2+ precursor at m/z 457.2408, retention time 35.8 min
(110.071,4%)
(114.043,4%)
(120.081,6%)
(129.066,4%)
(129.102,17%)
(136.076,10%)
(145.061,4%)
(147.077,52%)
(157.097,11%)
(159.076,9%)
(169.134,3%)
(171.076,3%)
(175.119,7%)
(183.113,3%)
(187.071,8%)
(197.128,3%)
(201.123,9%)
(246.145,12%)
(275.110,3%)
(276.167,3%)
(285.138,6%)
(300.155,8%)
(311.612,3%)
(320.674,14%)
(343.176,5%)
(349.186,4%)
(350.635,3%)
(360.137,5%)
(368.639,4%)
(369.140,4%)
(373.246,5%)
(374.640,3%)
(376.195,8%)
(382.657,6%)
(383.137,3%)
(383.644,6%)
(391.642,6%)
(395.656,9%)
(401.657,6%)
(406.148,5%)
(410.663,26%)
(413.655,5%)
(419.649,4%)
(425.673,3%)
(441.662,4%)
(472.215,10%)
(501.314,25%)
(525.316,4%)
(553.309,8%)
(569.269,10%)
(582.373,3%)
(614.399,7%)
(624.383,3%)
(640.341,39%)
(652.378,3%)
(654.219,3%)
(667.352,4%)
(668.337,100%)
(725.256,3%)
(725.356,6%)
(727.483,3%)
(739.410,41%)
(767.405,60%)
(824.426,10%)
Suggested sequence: DAREPVVGA (prob. 0.99)
Mods: none
Formula: C38H64N12O14
Calculated mass: 912.4665 Da
Matched intensity: 59%
Bonds covered: 7 of 8
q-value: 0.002
Protein: Chitinase domain-containing protein 1 (CHID1, Q9BWS9)
Protein's organism: Homo sapiens
Observed mass: 912.467 Da
Order not fixed by the main ion series: D1-A2
Peak labels: 668.337 b6+, 767.405 b7+, 147.077 y2+, 739.410 a7+, 640.341 a6+, 129.102 internal VG-CO, 246.145 y3+, 157.097 internal VG, 824.426 b8+, 569.269 b5+, 472.215 b4+, 159.076 a2+, 187.071 b2+, 285.138 b5++, 343.176 b3+, 129.066 y2-H2O+, 169.134 internal PV-CO, 197.128 internal PV

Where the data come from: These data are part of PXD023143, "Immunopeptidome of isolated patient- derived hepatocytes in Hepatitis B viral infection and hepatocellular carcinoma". Material from Homo sapiens was analysed. The peptides were measured without protease digestion. The measurements used Orbitrap Fusion Lumos as the mass spectrometer and HCD for fragmentation.